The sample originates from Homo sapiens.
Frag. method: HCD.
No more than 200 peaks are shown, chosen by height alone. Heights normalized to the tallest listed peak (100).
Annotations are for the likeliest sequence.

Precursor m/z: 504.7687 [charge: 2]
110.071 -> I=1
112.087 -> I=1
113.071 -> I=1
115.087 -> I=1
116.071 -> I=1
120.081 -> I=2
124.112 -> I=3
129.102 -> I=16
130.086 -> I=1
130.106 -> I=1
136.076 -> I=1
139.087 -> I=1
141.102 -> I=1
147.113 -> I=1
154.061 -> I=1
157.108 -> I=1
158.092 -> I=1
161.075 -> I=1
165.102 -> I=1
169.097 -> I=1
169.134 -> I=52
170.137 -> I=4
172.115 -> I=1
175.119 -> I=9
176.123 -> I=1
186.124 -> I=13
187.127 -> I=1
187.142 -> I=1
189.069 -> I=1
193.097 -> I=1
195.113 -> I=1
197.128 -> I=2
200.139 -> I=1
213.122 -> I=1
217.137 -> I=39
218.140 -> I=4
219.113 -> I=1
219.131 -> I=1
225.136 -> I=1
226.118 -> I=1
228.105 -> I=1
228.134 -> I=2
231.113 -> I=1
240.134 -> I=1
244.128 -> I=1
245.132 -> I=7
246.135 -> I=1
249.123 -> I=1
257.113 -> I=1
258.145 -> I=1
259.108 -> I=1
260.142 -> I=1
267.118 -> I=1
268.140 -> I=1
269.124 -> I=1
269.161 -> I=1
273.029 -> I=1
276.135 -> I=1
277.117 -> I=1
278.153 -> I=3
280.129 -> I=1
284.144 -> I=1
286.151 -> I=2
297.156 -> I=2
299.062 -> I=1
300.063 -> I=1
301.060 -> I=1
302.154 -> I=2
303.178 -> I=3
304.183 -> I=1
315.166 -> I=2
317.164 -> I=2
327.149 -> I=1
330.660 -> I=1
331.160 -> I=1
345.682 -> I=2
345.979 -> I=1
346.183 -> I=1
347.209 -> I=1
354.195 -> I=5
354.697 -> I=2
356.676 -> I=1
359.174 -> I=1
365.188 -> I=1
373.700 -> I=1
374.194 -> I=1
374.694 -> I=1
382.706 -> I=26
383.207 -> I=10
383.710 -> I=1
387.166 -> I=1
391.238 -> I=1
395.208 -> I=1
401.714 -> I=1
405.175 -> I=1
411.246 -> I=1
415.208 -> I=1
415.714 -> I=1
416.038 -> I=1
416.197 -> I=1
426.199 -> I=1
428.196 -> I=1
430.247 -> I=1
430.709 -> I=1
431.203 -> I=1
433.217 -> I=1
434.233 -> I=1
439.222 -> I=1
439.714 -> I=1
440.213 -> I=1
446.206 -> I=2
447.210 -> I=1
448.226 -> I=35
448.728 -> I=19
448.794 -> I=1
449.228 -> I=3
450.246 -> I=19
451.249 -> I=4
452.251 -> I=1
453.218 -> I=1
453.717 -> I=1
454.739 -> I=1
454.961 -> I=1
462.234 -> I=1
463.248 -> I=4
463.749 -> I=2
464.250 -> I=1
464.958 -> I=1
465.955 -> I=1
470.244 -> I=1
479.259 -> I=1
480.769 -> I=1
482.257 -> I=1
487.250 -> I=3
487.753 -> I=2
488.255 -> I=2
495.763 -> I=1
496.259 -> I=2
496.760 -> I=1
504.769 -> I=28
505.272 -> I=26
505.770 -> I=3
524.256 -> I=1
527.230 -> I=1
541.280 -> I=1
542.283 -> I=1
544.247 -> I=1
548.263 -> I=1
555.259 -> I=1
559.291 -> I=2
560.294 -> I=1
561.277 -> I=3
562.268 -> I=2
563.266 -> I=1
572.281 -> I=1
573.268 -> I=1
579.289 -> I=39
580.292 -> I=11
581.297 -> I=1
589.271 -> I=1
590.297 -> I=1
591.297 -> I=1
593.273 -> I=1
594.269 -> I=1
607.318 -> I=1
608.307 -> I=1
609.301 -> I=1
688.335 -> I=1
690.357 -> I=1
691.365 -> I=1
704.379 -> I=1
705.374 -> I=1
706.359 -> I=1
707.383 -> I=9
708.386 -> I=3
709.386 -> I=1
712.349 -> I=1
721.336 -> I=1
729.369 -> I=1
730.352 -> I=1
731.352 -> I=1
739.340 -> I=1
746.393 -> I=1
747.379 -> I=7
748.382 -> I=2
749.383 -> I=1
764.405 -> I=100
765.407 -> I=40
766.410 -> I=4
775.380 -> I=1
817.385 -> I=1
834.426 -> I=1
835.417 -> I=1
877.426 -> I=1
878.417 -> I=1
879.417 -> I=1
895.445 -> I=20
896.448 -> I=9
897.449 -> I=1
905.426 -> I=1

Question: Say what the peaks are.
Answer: Imm-R-NH3 112.087, Imm-F 120.081, y1-H2O 157.108, y1-NH3 158.092, internal MG-CO 161.075, y1 175.119, y1 iso1 176.123, internal GK 186.124, internal GK iso1 187.127, internal MG 189.069, a2 217.137, a2 iso1 218.140, internal KE-H2O 240.134, b2 245.132, b2 iso1 246.135, internal EF-CO 249.123, internal KE 258.145, internal EF-H2O 259.108, internal FQ 276.135, internal EF 277.117, b3-H2O 284.144, y2-NH3 286.151, internal GKE-H2O 297.156, b3 302.154, y2 303.178, y2 iso1 304.183, internal GKE 315.166, internal MGK 317.164, y5-NH3++ 345.682, y5-NH3++ iso1 346.183, y5++ 354.195, y5++ iso1 354.697, y6-H2O++ 373.700, y6-NH3++ 374.194, y6-NH3++ iso1 374.694, y6++ 382.706, y6++ iso1 383.207, y6++ iso2 383.710, internal EFQ-H2O 387.166, internal EFQ 405.175, b4 430.247, y3-NH3 433.217, y7-H2O++ 439.222, y7-NH3++ 439.714, y7-NH3++ iso1 440.213, internal MGKE 446.206, internal MGKE iso1 447.210, y7++ 448.226, y7++ iso1 448.728, y7++ iso2 449.228, y3 450.246, y3 iso1 451.249, y3 iso2 452.251, internal GKEF 462.234, precursor-H2O++ 495.763, precursor-NH3++ 496.259, precursor-NH3++ iso1 496.760, precursor++ 504.769, precursor++ iso1 505.272, precursor++ iso2 505.770, b5-H2O 541.280, b5-H2O iso1 542.283, b5 559.291, b5 iso1 560.294, y4-H2O 561.277, y4 579.289, y4 iso1 580.292, y4 iso2 581.297, y5-NH3 690.357, y5-NH3 iso1 691.365, b6 706.359, y5 707.383, y5 iso1 708.386, y5 iso2 709.386, y6-H2O 746.393, y6-NH3 747.379, y6-NH3 iso1 748.382, y6-NH3 iso2 749.383, y6 764.405, y6 iso1 765.407, y6 iso2 766.410, b7-NH3 817.385, y7-NH3 878.417, y7-NH3 iso1 879.417, y7 895.445, y7 iso1 896.448, y7 iso2 897.449

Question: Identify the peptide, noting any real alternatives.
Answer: LMGKEFQR [99%]

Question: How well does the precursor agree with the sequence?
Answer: The expected m/z is 504.7684, making the error +0.6 ppm.

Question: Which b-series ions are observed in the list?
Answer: b2, b3, b4, b5 and b6.

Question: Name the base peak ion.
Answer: The ion at m/z 764.405 is y6, corresponding to the last 6 residues (GKEFQR), charge 1+.

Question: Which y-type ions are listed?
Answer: y1, y2, y3, y4, y5, y6 and y7.